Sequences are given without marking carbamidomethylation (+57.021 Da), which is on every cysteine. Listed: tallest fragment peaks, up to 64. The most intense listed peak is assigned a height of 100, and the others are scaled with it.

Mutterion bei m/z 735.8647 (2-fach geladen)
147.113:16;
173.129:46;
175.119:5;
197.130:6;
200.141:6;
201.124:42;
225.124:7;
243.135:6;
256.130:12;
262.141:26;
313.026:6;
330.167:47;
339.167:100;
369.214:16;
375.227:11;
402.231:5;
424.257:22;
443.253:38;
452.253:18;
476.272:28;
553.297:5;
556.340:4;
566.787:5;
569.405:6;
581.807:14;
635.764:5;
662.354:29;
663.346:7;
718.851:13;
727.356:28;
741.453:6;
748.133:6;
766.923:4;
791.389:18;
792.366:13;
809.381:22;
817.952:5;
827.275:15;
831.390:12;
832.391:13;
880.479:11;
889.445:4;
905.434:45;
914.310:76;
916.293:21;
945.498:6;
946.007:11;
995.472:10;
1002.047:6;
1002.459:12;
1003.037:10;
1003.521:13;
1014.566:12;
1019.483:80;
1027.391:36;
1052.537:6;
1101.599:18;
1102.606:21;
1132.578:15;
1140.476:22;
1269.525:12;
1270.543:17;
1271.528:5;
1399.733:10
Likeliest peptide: [Gln->pyro-Glu]-QLNLNNEWTLDK 0.99
Chemical formula: C65H99N17O22; Precursor error: -0.1 ppm; Backbone bonds with an ion: 10 of 11; Source protein: Volume-regulated anion channel subunit LRRC8A (LRRC8A, Q8IWT6); Protein positions: 404-415; Protein's organism: Homo sapiens
Peak assignments:
147.113:16 "y1";
173.129:46 "unassigned";
175.119:5 "unassigned";
197.130:6 "a2";
200.141:6 "unassigned";
201.124:42 "unassigned";
225.124:7 "b2";
243.135:6 "unassigned";
256.130:12 "unassigned";
262.141:26 "y2";
313.026:6 "unassigned";
330.167:47 "internal TLD";
339.167:100 "b3";
369.214:16 "unassigned";
375.227:11 "y3";
402.231:5 "unassigned";
424.257:22 "a4";
443.253:38 "unassigned";
452.253:18 "b4";
476.272:28 "y4";
553.297:5 "unassigned";
556.340:4 "unassigned";
566.787:5 "y9²⁺";
569.405:6 "unassigned";
581.807:14 "unassigned";
635.764:5 "unassigned";
662.354:29 "y5";
663.346:7 "unassigned";
718.851:13 "unassigned";
727.356:28 "prec-NH3²⁺";
741.453:6 "unassigned";
748.133:6 "unassigned";
766.923:4 "unassigned";
791.389:18 "y6";
792.366:13 "unassigned";
809.381:22 "b7";
817.952:5 "unassigned";
827.275:15 "unassigned";
831.390:12 "unassigned";
832.391:13 "unassigned";
880.479:11 "unassigned";
889.445:4 "unassigned";
905.434:45 "y7";
914.310:76 "unassigned";
916.293:21 "unassigned";
945.498:6 "unassigned";
946.007:11 "unassigned";
995.472:10 "unassigned";
1002.047:6 "unassigned";
1002.459:12 "y8-NH3";
1003.037:10 "unassigned";
1003.521:13 "unassigned";
1014.566:12 "unassigned";
1019.483:80 "y8";
1027.391:36 "unassigned";
1052.537:6 "unassigned";
1101.599:18 "unassigned";
1102.606:21 "unassigned";
1132.578:15 "unassigned";
1140.476:22 "unassigned";
1269.525:12 "unassigned";
1270.543:17 "unassigned";
1271.528:5 "unassigned";
1399.733:10 "unassigned"

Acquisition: The analysed material came from Homo sapiens. Proteolysis was carried out with trypsin. For these spectra the fragmentation method was HCD.